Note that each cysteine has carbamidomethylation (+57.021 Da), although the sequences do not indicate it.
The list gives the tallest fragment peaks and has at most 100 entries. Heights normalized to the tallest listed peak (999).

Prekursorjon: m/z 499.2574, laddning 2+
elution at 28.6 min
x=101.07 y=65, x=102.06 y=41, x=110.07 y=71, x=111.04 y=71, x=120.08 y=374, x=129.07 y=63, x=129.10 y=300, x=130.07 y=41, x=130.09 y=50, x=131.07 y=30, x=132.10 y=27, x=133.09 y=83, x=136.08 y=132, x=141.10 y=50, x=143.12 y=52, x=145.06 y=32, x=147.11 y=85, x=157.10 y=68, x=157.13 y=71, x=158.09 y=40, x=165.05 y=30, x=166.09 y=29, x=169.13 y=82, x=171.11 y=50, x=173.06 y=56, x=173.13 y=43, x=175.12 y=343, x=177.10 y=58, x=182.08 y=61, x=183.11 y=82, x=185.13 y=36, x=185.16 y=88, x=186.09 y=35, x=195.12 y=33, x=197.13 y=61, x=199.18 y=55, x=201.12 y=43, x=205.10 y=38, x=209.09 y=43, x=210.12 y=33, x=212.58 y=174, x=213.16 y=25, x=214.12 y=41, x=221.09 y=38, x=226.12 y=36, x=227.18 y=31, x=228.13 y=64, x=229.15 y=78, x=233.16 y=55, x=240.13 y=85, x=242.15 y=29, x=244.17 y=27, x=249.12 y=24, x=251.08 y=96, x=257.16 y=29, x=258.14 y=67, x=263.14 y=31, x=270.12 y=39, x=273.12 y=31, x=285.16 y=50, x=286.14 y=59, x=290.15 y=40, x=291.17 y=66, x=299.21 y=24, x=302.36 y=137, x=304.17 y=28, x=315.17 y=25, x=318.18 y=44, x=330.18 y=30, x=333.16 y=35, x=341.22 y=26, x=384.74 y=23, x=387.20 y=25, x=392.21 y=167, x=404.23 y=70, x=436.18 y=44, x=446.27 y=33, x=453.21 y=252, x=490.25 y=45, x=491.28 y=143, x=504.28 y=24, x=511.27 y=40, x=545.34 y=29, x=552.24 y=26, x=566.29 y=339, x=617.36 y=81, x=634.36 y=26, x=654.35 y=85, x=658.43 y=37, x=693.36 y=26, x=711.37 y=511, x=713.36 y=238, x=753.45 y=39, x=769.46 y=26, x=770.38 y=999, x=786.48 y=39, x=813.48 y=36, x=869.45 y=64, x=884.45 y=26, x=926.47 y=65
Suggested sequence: AGVGFIYDR, confident
PTMs: none
Calculated mass: 996.5029 Da
Mass error: -2.6 ppm
Share of listed intensity explained: 48%
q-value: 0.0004
Neutral mass: 996.500 Da
Stretches of unproven order: none
Interpreted peaks:
101.07	a2
120.08	imm. F
129.07	b2
129.10	internal-GV-28
136.08	imm. Y
157.10	internal-GV
158.09	y1-17
175.12	y1
177.10	internal-GF-28
205.10	internal-GF
210.12	b3-18
214.12	internal-GVG
228.13	b3
257.16	a4
273.12	y2-17
285.16	b4
290.15	y2
304.17	internal-VGF
318.18	internal-GFI
436.18	y3-17
453.21	y3
490.25	p-18(2+)
566.29	y4
713.36	y5
770.38	y6
869.45	y7
926.47	y8

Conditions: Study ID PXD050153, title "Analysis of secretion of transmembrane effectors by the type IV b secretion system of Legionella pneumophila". Sample origin: Legionella pneumophila. enzyme=trypsin. Recorded with HCD fragmentation (instrument: Q Exactive).